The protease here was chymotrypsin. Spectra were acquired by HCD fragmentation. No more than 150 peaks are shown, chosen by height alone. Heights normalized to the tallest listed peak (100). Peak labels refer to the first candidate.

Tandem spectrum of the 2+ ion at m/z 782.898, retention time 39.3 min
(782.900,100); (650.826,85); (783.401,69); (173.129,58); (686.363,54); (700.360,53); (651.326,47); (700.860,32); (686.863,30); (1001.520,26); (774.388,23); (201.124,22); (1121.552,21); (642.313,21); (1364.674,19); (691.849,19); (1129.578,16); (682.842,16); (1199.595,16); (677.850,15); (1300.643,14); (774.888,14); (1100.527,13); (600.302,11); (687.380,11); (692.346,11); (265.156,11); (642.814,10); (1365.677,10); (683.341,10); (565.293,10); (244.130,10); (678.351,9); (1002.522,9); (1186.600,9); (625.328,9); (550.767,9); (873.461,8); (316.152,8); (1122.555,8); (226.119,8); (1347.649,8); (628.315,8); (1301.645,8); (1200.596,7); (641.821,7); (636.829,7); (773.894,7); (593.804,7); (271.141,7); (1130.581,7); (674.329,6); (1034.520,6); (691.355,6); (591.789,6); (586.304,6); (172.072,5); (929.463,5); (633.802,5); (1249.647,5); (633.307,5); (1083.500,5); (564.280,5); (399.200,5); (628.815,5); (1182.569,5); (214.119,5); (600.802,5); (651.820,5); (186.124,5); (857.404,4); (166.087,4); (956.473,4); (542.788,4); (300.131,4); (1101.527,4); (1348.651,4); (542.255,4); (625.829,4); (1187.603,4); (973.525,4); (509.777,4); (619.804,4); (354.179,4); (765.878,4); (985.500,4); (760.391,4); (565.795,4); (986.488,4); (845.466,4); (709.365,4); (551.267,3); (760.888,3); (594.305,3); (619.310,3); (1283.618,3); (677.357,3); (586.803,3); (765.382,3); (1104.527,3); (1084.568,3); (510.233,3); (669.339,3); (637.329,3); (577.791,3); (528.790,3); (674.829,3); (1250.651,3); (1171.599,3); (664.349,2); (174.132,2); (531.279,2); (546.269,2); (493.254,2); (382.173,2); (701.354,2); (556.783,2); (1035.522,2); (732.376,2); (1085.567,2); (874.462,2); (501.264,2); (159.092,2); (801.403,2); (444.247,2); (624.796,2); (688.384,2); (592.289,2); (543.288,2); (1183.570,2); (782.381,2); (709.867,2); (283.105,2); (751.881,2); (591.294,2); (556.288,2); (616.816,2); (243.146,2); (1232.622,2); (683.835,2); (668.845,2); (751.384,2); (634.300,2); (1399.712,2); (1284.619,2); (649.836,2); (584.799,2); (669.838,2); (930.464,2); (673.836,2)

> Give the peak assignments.
166.09: y1 +F; 265.16: y2 +V; 564.28: y5 +QGN; 1034.52: y8 +RWQ; 1121.55: y9 +S; 1249.65: y10 +K; 625.33: y10²⁺; 1364.67: y11 +D; 682.84: y11²⁺; 732.38: y12²⁺ +V; 201.12: b2 +TV; 316.15: b3 +D; 444.25: b4 +K; 531.28: b5 +S; 687.38: b6 +R; 873.46: b7 +W; 1001.52: b8 +Q; 501.26: b8²⁺; 1129.58: b9 +Q; 565.29: b9²⁺; 1186.60: b10 +G; 593.80: b10²⁺; 1300.64: b11 +N; 650.83: b11²⁺; 1399.71: b12 +V; 700.36: b12²⁺; 1104.53: y9-NH3; 1232.62: y10-NH3; 616.82: y10-NH3²⁺; 1347.65: y11-NH3; 673.84: y11-H2O²⁺; 674.33: y11-NH3²⁺; 556.29: b9-H2O²⁺; 556.78: b9-NH3²⁺; 584.80: b10-H2O²⁺; 1283.62: b11-NH3; 641.82: b11-H2O²⁺; 642.31: b11-NH3²⁺; 691.36: b12-H2O²⁺; 691.85: b12-NH3²⁺; 173.13: a2; 845.47: a7; 973.53: a8; 773.89: parent-H2O²⁺; 774.39: parent-NH3²⁺; 782.90: parent²⁺; 172.07: int GN; 186.12: int NV-CO; 214.12: int NV; 244.13: int DK; 271.14: int GNV; 300.13: int QGN; 399.20: int QGNV; 159.09: immonium W; 174.13: a2 isotope; 565.80: b9²⁺ isotope; 594.31: b10²⁺ isotope; 625.83: y10²⁺ isotope; 642.81: b11-NH3²⁺ isotope; 651.33: b11²⁺ isotope; 674.83: y11-NH3²⁺ isotope; 683.34: y11²⁺ isotope; 688.38: b6 isotope; 692.35: b12-NH3²⁺ isotope; 700.86: b12²⁺ isotope; 774.89: parent-NH3²⁺ isotope; 783.40: parent²⁺ isotope; 874.46: b7 isotope; 1002.52: b8 isotope; 1035.52: y8 isotope; 1122.56: y9 isotope; 1130.58: b9 isotope; 1187.60: b10 isotope; 1250.65: y10 isotope; 1284.62: b11-NH3 isotope; 1301.65: b11 isotope; 1348.65: y11-NH3 isotope; 1365.68: y11 isotope

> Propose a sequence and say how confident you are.
TVDKSRWQQGNVF
Estimated confidence: confident, 99%

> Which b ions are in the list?
b2, b3, b4, b5, b6, b7, b8, b9, b10, b11 and b12.

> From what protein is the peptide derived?
Immunoglobulin gamma-1 heavy chain (P0DOX5), residues 413 to 425; the same sequence is also encoded elsewhere (other genes: 2).

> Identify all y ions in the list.
y1, y2, y5, y8, y9, y10, y11 and y12.

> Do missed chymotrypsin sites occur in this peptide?
1 altogether: after W7.